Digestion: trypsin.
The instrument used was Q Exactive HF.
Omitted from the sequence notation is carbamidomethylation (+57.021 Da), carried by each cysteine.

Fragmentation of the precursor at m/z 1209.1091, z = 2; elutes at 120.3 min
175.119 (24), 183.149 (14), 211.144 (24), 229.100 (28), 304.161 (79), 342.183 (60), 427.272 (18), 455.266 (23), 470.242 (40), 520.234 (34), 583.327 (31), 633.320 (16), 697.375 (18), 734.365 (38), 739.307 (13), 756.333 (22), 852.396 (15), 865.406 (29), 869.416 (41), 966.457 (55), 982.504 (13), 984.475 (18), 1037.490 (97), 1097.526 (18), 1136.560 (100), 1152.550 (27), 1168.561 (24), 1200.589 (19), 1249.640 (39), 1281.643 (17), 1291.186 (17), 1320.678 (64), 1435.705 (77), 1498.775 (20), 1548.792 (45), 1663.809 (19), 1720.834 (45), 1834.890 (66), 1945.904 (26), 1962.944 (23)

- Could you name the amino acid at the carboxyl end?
  That is arginine (R).

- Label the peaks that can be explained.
  175.12: y(1)
304.16: y(2)
520.23: y(4)
633.32: y(5)
734.37: y(6)
865.41: y(7)
966.46: y(8)
1037.49: y(9)
1136.56: y(10)
1249.64: y(11)
1320.68: y(12)
1435.71: y(13)
1548.79: y(14)
1663.81: y(15)
1720.83: y(16)
1834.89: y(17)
1962.94: y(18)
1152.55: y(21)^2
211.14: b(2)
342.18: b(3)
455.27: b(4)
583.33: b(5)
697.38: b(6)
869.42: b(8)
982.50: b(9)
1097.53: b(10)
1168.56: b(11)
1281.64: b(12)
1945.90: y(18)-17
852.40: b(8)-17
183.15: a(2)
427.27: a(4)
1200.59: prec-17^2
229.10: internal-PM
470.24: internal-PMLQ

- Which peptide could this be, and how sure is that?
  * IPMLQNGDIDAIVATMTITDER | 99%

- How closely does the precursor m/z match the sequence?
  Computed m/z 1209.1062, giving +2.4 ppm error.